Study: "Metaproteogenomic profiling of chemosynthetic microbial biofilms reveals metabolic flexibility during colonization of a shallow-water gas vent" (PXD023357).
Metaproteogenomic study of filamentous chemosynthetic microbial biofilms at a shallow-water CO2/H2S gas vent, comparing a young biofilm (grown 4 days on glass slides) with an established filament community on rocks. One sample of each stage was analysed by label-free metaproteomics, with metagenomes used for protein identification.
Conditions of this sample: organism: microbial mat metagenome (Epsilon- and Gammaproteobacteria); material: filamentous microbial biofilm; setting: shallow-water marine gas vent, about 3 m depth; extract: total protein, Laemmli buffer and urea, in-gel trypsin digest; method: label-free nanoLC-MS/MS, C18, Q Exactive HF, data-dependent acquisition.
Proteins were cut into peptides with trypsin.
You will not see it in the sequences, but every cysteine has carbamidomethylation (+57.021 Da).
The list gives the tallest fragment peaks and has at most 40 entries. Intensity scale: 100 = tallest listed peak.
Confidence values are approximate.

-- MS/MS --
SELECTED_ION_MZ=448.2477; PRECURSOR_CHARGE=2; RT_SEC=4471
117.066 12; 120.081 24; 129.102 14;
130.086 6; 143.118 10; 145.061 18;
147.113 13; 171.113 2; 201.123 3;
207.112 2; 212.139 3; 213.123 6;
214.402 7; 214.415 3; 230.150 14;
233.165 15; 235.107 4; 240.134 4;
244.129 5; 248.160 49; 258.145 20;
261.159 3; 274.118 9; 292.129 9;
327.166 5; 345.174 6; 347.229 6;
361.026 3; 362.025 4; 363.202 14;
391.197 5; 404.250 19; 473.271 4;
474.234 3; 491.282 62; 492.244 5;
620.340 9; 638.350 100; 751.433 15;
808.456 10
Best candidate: SGLFSGVTK (prob. 0.99)
Elemental formula: C40H66N10O13
Theoretical neutral mass: 894.4811 Da
Error: -0.3 ppm
Neutral mass: 894.481 Da
Residues whose order the peaks leave open: none
Ions assigned: 147.113: y1, 248.160: y2, 347.229: y3, 404.250: y4, 491.282: y5, 638.350: y6, 751.433: y7, 808.456: y8, 145.061: b2, 258.145: b3, 492.244: b5, 129.102: y1-H2O, 130.086: y1-NH3, 473.271: y5-H2O, 620.340: y6-H2O, 240.134: b3-H2O, 474.234: b5-H2O, 117.066: a2, 230.150: a3, 143.118: int. GL-CO, 171.113: int. GL, 201.123: int. VT, 207.112: int. FS-CO, 233.165: int. LF-CO, 235.107: int. FS, 244.129: int. SGV, 261.159: int. LF, 274.118: int. FSG-H2O, 292.129: int. FSG, 345.174: int. SGVT, 391.197: int. FSGV, 120.081: imm. F